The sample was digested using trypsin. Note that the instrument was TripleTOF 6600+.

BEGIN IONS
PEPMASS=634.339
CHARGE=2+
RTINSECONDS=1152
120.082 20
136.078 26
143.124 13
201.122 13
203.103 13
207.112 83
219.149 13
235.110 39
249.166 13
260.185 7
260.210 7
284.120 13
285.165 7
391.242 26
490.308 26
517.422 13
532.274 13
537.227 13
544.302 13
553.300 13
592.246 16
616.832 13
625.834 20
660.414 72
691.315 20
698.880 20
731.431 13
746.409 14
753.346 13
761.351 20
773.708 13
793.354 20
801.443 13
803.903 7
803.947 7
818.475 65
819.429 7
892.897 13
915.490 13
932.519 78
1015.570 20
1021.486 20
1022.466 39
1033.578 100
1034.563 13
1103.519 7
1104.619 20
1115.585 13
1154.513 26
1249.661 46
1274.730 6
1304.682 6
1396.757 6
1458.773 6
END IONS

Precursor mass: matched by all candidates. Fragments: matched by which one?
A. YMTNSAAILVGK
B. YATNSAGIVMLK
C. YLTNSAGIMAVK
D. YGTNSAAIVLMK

B
b and y ions matched to peaks: 1 for A, 9 for B, 1 for C and 3 for D.

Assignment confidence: very high
What each peak is: 391.242 [y3], 490.308 [y4], 660.414 [y6], 818.475 [y8], 932.519 [y9], 1033.578 [y10], 1104.619 [y11], 235.110 [b2], 537.227 [b5], 801.443 [y8-17], 915.490 [y9-17], 1015.570 [y10-18], 544.302 [y11-17(2+)], 761.351 [b8-17], 207.112 [a2], 625.834 [prec-17(2+)], 136.078 [imm. Y]